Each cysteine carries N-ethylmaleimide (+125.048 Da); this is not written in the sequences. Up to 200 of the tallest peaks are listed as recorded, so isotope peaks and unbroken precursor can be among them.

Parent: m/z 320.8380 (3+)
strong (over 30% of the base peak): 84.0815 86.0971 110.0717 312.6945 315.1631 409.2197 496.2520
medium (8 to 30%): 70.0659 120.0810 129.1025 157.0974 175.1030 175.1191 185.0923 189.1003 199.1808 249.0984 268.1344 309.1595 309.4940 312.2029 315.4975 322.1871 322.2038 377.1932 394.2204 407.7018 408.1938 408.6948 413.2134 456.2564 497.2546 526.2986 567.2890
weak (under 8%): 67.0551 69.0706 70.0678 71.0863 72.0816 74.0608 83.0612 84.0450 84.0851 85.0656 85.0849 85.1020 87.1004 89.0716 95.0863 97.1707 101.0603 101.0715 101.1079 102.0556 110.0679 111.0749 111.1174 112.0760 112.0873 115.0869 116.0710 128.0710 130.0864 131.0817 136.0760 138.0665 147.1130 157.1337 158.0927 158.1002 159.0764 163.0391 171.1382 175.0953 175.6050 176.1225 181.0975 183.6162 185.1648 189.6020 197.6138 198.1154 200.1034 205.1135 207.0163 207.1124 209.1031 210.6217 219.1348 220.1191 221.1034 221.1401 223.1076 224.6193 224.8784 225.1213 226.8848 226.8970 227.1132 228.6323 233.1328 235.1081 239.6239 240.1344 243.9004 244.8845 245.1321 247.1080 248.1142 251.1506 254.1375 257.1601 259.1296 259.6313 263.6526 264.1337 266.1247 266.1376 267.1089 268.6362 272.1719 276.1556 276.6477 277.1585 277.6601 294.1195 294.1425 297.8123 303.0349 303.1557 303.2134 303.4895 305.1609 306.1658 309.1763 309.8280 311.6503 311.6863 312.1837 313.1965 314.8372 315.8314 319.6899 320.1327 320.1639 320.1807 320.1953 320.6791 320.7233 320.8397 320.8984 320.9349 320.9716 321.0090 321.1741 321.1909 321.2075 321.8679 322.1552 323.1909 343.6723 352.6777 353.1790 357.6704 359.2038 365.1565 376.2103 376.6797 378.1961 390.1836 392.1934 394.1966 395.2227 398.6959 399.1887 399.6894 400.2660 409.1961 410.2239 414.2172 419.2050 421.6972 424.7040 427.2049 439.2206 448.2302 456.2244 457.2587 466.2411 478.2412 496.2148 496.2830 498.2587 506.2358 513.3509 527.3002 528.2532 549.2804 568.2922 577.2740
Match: KQHASSFR
Posterior probability: 0.99
Not ruled out: nothing close
Mods: none | Formula: C41H65N15O12 | Calculated mass: 959.4937 Da | Matched intensity: 50% | Bond coverage: 5 of 7 | Protein: Nuclear pore complex protein Nup133 (Nup133, Q9VCW3) | Protein positions: 791-798 | Residues the ladder does not order: K1-Q2, S6-F7
Annotated peaks: 84.0815 (immonium K-NH3) | 496.2520 (y4) | 315.1631 (p-NH3+++) | 110.0717 (immonium H) | 409.2197 (y3) | 189.1003 (b3-NH3++) | 567.2890 (y5) | 408.1938 (y7-NH3++) | 377.1932 (b3-NH3) | 315.4975 (p-NH3+++ isotope) | 175.1191 (y1) | 407.7018 (y7-H2O++) | 394.2204 (b3) | 497.2546 (y4 isotope) | 408.6948 (y7-NH3++ isotope) | 268.1344 (b5-NH3++) | 120.0810 (b2-H2O++) | 410.2239 (y3 isotope) | 197.6138 (b3++) | 320.8397 (p+++) | 352.6777 (y6++) | 224.6193 (b4-NH3++) | 240.1344 (b2-NH3) | 159.0764 (int(AS)) | 568.2922 (y5 isotope) | 112.0873 (immonium R-NH3) | 84.0450 (immonium Q-NH3) | 131.0817 (int(AS-CO)) | 85.0849 (immonium K-NH3 isotope) | 378.1961 (b3-NH3 isotope) | 266.1247 (int(QH)) | 158.0927 (y1-NH3) | 549.2804 (y5-H2O) | 353.1790 (y6++ isotope) | 478.2412 (y4-H2O) | 198.1154 (b3++ isotope) | 314.8372 (p-H2O+++) | 207.1124 (int(SF-CO)) | 305.1609 (y2-NH3) | 315.8314 (p-NH3+++ 2nd isotope) | 268.6362 (b5-NH3++ isotope) | 395.2227 (b3 isotope) | 376.2103 (b3-H2O) | 233.1328 (b4++) | 311.6503 (b6-NH3++) | 189.6020 (b3-NH3++ isotope) | 409.1961 (y7-NH3++ 2nd isotope) | 343.6723 (y6-H2O++) | 111.0749 (immonium H isotope) | 498.2587 (y4 2nd isotope) | 448.2302 (b4-NH3) | 239.6239 (y4-H2O++) | 205.1135 (y3++) | 176.1225 (y1 isotope) | 101.0715 (immonium Q) | 276.6477 (b5++) | 392.1934 (y3-NH3) | 101.1079 (a1) | 209.1031 (int(HA)) | 225.1213 (b4-NH3++ isotope) | 235.1081 (int(SF)) | 257.1601 (b2)

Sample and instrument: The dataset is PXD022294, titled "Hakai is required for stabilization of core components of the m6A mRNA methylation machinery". Species of origin: Drosophila melanogaster. Sample details: strain: S2R+; material: cells; genotype: control knockdown (lacZ dsRNA). The digest was prepared with trypsin. Mass spectrometer: Q Exactive Plus. Fragmentation method: HCD.